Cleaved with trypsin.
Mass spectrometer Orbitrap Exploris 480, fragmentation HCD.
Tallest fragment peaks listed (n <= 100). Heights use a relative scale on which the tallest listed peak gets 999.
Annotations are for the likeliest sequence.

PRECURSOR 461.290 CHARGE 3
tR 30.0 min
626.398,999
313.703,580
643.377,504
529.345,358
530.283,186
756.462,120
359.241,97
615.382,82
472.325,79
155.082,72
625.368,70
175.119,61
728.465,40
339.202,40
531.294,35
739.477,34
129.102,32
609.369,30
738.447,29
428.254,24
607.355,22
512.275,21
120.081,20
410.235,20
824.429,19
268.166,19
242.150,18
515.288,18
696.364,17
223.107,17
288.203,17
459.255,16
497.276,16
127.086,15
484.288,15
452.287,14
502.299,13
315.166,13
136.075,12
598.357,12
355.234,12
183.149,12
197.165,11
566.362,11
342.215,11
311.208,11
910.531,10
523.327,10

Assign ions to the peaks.
y(1) at 175.119, y(2) at 288.203, y(3) at 359.241, y(4) at 472.325, y(5) at 529.345, y(6) at 626.398, y(6)(2+) at 313.703, y(7) at 739.477, b(5) at 459.255, b(7) at 643.377, b(8) at 756.462, b(10) at 910.531, y(3)-17 at 342.215, y(6)-17 at 609.369, b(7)-18 at 625.368, b(8)-18 at 738.447, a(7) at 615.382, a(8) at 728.465, PG-28 internal at 127.086, PG internal at 155.082, GAL internal at 242.150, LPG internal at 268.166, SVGA internal at 315.166, PGIA internal at 339.202, GALL internal at 355.234, PGIAI internal at 452.287

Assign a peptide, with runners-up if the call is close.
KSSVGALLPGIAIR
Estimated confidence: 99%

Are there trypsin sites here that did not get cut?
The peptide has 1, after K1.

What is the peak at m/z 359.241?
Ion: y(3). m/z: 359.241. Corresponds to the last 3 residues (AIR), charge 1+.